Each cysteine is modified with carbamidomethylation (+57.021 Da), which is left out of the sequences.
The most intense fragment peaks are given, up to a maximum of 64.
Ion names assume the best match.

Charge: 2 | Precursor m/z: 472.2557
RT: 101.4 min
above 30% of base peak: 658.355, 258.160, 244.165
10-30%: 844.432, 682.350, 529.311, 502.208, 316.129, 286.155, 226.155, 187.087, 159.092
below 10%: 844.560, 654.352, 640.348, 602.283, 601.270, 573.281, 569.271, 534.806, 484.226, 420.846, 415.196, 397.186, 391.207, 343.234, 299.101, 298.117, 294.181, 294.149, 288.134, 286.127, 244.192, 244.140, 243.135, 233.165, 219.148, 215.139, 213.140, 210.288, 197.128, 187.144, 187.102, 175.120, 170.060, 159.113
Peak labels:
imm. W: 159.092
internal VP: 197.128
y2-H2O: 226.155
y2: 244.165
a2: 258.160
b2: 286.155
internal WE-CO: 288.134
internal WE-H2O: 298.117
internal WE: 316.129
y3: 343.234
b3-H2O: 397.186
b3: 415.196
internal WEW: 502.208
y4: 529.311
a4: 573.281
b4: 601.270
y5-H2O: 640.348
y5: 658.355
y6: 844.432
Likeliest peptide: VWEWVPK (99%)
Theoretical neutral mass: 942.4963 Da
Bonds covered: 5 of 6
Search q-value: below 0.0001
Source protein: Valine--tRNA ligase (valS, O67411)
Position in protein: 114-120
Organism: Aquifex aeolicus

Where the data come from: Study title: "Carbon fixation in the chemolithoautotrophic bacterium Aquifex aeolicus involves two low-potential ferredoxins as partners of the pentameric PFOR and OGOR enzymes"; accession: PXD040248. Species: Aquifex aeolicus. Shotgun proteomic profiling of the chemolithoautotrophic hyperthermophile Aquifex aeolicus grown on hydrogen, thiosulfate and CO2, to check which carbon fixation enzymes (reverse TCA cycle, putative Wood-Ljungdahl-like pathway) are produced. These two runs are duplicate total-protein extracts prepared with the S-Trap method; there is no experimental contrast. Recorded for this sample: strain: VF5; material: cells; medium: SME mineral medium with H2/CO2 and thiosulfate; time: late exponential phase; extract: soluble fraction. Peptides were produced with trypsin as the protease. Precursors were fragmented using HCD; instrument: Q Exactive.